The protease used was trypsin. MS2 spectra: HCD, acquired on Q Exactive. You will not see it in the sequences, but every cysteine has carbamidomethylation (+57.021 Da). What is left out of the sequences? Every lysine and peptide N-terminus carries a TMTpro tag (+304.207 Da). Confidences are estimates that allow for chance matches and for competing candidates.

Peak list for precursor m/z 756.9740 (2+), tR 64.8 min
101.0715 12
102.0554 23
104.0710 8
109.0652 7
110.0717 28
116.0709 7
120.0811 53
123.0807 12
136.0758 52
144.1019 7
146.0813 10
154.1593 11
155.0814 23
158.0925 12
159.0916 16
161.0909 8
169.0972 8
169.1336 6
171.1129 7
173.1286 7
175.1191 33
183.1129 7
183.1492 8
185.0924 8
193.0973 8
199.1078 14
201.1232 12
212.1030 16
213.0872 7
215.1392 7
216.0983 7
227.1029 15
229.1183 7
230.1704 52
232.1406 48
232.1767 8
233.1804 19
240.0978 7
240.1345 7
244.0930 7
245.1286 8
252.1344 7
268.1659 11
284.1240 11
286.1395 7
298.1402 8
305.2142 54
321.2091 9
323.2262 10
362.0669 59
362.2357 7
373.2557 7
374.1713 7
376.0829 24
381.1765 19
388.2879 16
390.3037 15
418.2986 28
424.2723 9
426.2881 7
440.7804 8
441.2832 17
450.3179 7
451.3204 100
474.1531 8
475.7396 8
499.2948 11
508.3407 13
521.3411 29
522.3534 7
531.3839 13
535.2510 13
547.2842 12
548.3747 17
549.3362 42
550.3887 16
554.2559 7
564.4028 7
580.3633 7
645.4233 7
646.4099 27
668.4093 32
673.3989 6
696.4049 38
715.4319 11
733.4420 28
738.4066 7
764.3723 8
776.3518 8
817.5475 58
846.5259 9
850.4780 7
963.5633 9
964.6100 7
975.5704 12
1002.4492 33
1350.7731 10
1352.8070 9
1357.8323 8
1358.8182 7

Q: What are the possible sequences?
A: PFFPGLVK
Match confidence: good
Competing matches: nothing close

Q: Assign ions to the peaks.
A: y1+ (451.32) | y2+ (550.39) | y5+ (817.55) | y6+ (964.61) | b2+ (549.34) | b3+ (696.40) | b5+ (850.48) | b6+ (963.56) | a2+ (521.34) | a3+ (668.41) | PGL internal (268.17) | imm. F (120.08) | cleaved tag (305.21)

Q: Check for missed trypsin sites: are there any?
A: Missed cleavages: none.

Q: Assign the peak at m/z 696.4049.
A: m/z 696.4049 is assigned as b3+, that is, the first 3 residues (PFF), charge 1+.

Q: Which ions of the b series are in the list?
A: b2, b3, b5 and b6.